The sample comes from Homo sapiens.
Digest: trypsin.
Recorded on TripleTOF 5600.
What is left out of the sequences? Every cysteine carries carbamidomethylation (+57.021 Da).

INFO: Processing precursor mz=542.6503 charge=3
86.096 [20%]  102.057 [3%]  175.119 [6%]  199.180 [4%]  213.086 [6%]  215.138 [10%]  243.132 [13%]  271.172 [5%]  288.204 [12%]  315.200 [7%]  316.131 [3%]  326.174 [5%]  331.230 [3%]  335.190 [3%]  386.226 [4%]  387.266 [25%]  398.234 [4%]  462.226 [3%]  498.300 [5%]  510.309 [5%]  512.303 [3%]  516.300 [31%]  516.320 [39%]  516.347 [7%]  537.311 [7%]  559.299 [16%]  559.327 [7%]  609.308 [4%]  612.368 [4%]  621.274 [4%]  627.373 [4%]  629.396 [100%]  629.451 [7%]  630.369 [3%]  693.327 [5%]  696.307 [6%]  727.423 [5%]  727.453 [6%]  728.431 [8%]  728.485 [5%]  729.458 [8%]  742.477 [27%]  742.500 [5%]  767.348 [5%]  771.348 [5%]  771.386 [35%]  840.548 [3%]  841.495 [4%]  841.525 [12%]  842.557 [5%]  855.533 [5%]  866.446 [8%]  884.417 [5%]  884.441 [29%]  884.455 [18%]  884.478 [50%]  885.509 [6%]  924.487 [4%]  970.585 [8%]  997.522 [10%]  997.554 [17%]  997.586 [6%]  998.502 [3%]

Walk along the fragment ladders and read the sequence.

Since the precursor at m/z 542.6503 has charge 3+, its neutral mass is 1624.929 Da.

The y ions, taken from the C-terminus, build up from water plus a proton (19.018):
y1 175.119: +156.101 = R
y2 288.204: +113.085 = L/I
y3 387.266: +99.062 = V
y4 516.320: +129.054 = E
y5 629.396: +113.076 = L/I
y6 742.477: +113.081 = L/I
y8 970.585: +228.108 = a gap (could be D + L/I, or E + V, or M + P, in either order)
Going from the last y ion to the whole peptide (MH+): 655.35 = a gap, not read here

b-ion ladder, read starting at the N-terminus, from a single proton (1.007):
b? 559.299: +558.292 = a gap, not read here
b? 771.386: +212.087 = a gap (could be D + P, in either order)
b? 884.478: +113.092 = L/I
b? 997.554: +113.076 = L/I

From b 559.299, y 970.585 and the neutral mass: 97.06 = P
From b 771.386, y 970.585 and the neutral mass: 115.03 = D

Sequence with mass gaps: [558.292]PDLLLEVLR. Each L may be isoleucine.

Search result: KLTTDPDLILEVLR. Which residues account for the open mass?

The gap of 558.292 is KLTTD, calculated 558.301.
The whole peptide comes to 1624.940 Da, against 1624.929 measured.

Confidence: 99%
Matched peaks:
175.119 y1
288.204 y2
387.266 y3
516.320 y4
629.396 y5
315.200 y5^2
742.477 y6
970.585 y8
559.299 b5
771.386 b7
884.478 b8
997.554 b9
271.172 y2-NH3
498.300 y4-H2O
612.368 y5-NH3
866.446 b8-H2O
213.086 internal-DP
215.138 internal-LT
243.132 internal-LE
86.096 L/I immonium